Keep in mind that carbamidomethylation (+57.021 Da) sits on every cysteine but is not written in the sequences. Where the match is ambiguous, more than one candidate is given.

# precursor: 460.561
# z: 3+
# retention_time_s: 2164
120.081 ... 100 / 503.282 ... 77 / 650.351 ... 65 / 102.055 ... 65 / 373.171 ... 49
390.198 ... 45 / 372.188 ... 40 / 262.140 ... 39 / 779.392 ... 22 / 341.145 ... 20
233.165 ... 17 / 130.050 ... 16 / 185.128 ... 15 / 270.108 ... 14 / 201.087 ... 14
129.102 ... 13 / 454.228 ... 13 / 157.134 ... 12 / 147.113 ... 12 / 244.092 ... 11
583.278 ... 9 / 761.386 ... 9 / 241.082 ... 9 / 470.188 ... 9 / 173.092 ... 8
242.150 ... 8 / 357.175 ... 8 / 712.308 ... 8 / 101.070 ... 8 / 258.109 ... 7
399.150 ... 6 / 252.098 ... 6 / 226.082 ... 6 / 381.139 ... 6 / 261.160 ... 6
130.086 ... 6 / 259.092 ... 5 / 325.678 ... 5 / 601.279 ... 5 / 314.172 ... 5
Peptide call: IAEGTEEFIQDK (very high, 99%)
Calculated mass: 1378.6616 Da; Matched intensity: 88%; Protein match: ABC transporter domain-containing protein (SMACR_02792, A0A8S8ZVH1); Organism: Sordaria macrospora; Precursor neutral mass: 1378.661 Da
Annotated peaks:
- y1, 147.113
- y2, 262.140
- y3, 390.198
- y4, 503.282
- y5, 650.351
- y5(2+), 325.678
- y6, 779.392
- b2, 185.128
- b3, 314.172
- b6, 601.279
- y1-H2O, 129.102
- y1-NH3, 130.086
- y3-H2O, 372.188
- y3-NH3, 373.171
- y6-H2O, 761.386
- b5-H2O, 454.228
- b7-H2O, 712.308
- a2, 157.134
- internal AE-CO, 173.092
- internal AE, 201.087
- internal FI-CO, 233.165
- internal EE-H2O, 241.082
- internal IQ, 242.150
- internal QD, 244.092
- internal AEG, 258.109
- internal EE, 259.092
- internal FI, 261.160
- internal IQD, 357.175
- immonium Q, 101.070
- immonium E, 102.055
- immonium F, 120.081

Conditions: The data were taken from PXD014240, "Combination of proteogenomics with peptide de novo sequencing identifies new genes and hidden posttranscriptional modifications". The sample analysed here came from Sordaria macrospora. Sample details: strain: R19027 (wild type); genotype: wild type; genome: PRJNA391581; material: mycelium; time: 7 days; medium: BMM liquid medium; method: trypsin digestion, pH 8. Enzyme used for proteolysis: trypsin.